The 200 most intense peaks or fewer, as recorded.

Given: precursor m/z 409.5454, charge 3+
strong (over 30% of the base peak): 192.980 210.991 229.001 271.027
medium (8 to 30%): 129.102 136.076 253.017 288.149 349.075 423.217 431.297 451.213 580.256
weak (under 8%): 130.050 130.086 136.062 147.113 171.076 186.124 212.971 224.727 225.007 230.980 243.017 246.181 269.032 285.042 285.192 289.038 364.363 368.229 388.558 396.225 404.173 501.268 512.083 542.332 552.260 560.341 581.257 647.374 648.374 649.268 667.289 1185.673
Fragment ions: 147.113 is y1 | 246.181 is y2 | 431.297 is y4 | 560.341 is y5 | 647.374 is y6 | 288.149 is b2 | 451.213 is b3 | 580.256 is b4 | 667.289 is b5 | 129.102 is y1-H2O | 130.086 is y1-NH3 | 542.332 is y5-H2O | 423.217 is a3 | 552.260 is a4 | 285.192 is int GKV | 136.076 is immonium Y | 581.257 is b4 M+1 | 648.374 is y6 M+1
Candidates: {"RMYESEGKVK": "high"}
Elemental formula: C52H87N15O17S
Monoisotopic mass: 1225.6125 Da
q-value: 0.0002
Source protein: Uveal autoantigen with coiled-coil domains and ankyrin repeats (UACA, Q9BZF9)
Location: 505-514
Stretches of unproven order: R1-M2, G7-K8

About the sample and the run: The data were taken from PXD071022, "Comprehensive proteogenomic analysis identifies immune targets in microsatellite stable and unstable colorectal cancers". Sample organism: Homo sapiens. Sample conditions: material: primary tumor tissue (sigmoid colon); clinical group: colon adenocarcinoma; extract: HLA class I peptides (W6/32 immunoprecipitation). Digestion: none; peptides measured without protease treatment. Mass spectrometer: Orbitrap Ascend.